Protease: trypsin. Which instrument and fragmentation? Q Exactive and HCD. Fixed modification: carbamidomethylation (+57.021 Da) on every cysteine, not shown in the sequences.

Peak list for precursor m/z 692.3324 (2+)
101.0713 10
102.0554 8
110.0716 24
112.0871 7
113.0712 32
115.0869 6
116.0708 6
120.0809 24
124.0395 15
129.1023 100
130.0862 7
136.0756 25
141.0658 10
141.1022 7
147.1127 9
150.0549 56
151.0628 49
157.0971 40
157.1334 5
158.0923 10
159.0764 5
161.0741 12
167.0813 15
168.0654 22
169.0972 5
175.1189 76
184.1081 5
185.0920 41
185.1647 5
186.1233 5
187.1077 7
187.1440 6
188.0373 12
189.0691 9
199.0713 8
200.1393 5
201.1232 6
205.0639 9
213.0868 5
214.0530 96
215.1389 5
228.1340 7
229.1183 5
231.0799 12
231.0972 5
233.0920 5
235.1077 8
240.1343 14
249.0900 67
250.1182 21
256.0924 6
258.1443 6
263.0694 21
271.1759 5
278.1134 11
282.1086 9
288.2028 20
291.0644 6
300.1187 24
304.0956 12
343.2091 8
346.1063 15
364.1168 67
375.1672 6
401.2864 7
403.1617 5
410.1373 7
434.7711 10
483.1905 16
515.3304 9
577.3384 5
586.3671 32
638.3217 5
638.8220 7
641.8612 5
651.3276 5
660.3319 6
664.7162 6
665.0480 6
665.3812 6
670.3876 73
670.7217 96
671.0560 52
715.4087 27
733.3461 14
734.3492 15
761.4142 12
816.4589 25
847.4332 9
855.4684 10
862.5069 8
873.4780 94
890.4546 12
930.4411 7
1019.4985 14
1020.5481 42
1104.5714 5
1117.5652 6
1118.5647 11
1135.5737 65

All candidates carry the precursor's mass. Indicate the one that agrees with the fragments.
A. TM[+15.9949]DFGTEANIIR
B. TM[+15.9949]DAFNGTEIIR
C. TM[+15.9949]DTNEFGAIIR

A, sequence TM[+15.9949]DFGTEANIIR.

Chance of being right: 99%
Peak annotations: 175.1189 -> y1 +R, 288.2028 -> y2 +I, 401.2864 -> y3 +I, 515.3304 -> y4 +N, 586.3671 -> y5 +A, 715.4087 -> y6 +E, 816.4589 -> y7 +T, 873.4780 -> y8 +G, 1020.5481 -> y9 +F, 1135.5737 -> y10 +D, 249.0900 -> b2 +TM[+15.9949], 364.1168 -> b3 +D, 158.0923 -> y1-NH3, 271.1759 -> y2-NH3, 855.4684 -> y8-H2O, 1117.5652 -> y10-H2O, 185.0920 -> b2-CH4SO, 231.0799 -> b2-H2O, 300.1187 -> b3-CH4SO, 346.1063 -> b3-H2O, 660.3319 -> precursor-CH4SO 2+, 410.1373 -> internal M[+15.9949]DF, 102.0554 -> Imm-E, 112.0871 -> Imm-R-NH3, 120.0809 -> Imm-F